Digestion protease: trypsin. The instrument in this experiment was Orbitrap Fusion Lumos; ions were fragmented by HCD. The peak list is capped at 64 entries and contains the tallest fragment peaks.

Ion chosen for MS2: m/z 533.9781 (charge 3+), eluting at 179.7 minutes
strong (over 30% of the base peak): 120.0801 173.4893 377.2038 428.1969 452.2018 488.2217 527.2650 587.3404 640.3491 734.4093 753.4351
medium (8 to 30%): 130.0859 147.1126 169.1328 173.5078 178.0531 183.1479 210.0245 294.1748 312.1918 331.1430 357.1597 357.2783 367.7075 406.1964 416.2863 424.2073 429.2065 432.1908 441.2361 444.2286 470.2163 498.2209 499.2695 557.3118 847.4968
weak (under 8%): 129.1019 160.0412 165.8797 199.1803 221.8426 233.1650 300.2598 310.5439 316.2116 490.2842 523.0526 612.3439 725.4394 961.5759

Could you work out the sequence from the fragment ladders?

The neutral mass is 1598.912 Da for the 3+ precursor at m/z 533.9781.

Starting from water plus a proton (19.018), the y series reads from the C-terminus:
y1 147.1126: +128.0948 = K
y3 377.2038: +230.0912 = perhaps E + T, or M + V (order unknown)
y4 490.2842: +113.0804 = L/I
y5 587.3404: +97.0562 = P
y6 734.4093: +147.0689 = F
y7 847.4968: +113.0875 = L/I
From: last y ion; to: whole peptide (MH+); difference: 752.42 = a stretch of undetermined residues

With a proton (1.007) as the starting point, the b ladder from the N-terminus reads:
b(n) 357.1597: +356.1524 = a stretch of undetermined residues
b(n) 428.1969: +71.0372 = A
b(n) 527.2650: +99.0681 = V
b(n) 640.3491: +113.0841 = L/I
b(n) 753.4351: +113.0860 = L/I

These steps get as far as <gap 356.1524>AVLLLFPL<gap 230.0912>K, leaving the gaps open. Mass does not tell L from I, so L stands for either.

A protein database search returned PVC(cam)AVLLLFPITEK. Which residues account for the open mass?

356.1524 Da is PVC(cam), whose residues add up to 356.152.
230.0912 Da is TE, whose residues add up to 230.090.
Its calculated mass is 1598.911 Da, and the precursor gives 1598.912.

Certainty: 99%
Peak assignments:
imm(F) 120.08
y1-H2O 129.10
y1-NH3 130.09
y1 147.11
a2 169.13
y5²⁺ 294.17
internal PIT 312.19
internal VC(cam)A 331.14
b3 357.16
y6²⁺ 367.71
y3 377.20
b4 428.20
internal PITE 441.24
internal C(cam)AVL 444.23
y4 490.28
a5 499.27
b5 527.27
y5 587.34
b6 640.35
a7 725.44
y6 734.41
b7 753.44
y7 847.50